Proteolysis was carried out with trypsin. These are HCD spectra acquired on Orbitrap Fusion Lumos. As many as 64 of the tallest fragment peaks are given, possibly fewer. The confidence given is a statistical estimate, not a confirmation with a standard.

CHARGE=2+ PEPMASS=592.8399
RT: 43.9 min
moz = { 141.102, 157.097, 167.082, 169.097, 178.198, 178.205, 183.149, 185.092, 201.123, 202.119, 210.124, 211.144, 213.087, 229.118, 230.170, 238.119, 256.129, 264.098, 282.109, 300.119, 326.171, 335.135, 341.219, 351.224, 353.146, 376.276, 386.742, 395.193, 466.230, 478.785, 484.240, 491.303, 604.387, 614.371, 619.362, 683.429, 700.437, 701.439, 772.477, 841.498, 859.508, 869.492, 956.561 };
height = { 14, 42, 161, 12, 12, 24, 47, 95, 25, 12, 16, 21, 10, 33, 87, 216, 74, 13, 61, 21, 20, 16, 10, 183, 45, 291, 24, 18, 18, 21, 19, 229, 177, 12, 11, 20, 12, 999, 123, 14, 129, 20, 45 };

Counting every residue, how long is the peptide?
Residues: 9.

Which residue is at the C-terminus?
K, that is, lysine.

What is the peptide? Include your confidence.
{"IDPSAPLDK(tmt)": 0.99}

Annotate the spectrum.
int AP-CO 141.102
int PS-CO 157.097
int PS-H2O 167.082
int AP 169.097
int PL-CO 183.149
int PS 185.092
a2 201.123
int PL 211.144
int DP 213.087
b2 229.118
cleaved tag 230.170
int PSA-H2O 238.119
int PSA 256.129
int DPS-H2O 282.109
int DPS 300.119
b3 326.171
y4 2+ 351.224
y1 376.276
y5 2+ 386.742
b4-H2O 395.193
b5-H2O 466.230
y7 2+ 478.785
b5 484.240
y2 491.303
y3 604.387
y4-H2O 683.429
y4 701.439
y5 772.477
y6-H2O 841.498
y6 859.508
y7 956.561

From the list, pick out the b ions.
b2, b3 and b5.

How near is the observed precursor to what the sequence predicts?
Expected m/z 592.8398; deviation +0.1 ppm.

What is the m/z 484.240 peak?
The peak at m/z 484.240 is assigned to b5, which represents the first 5 residues (IDPSA), charge 1+.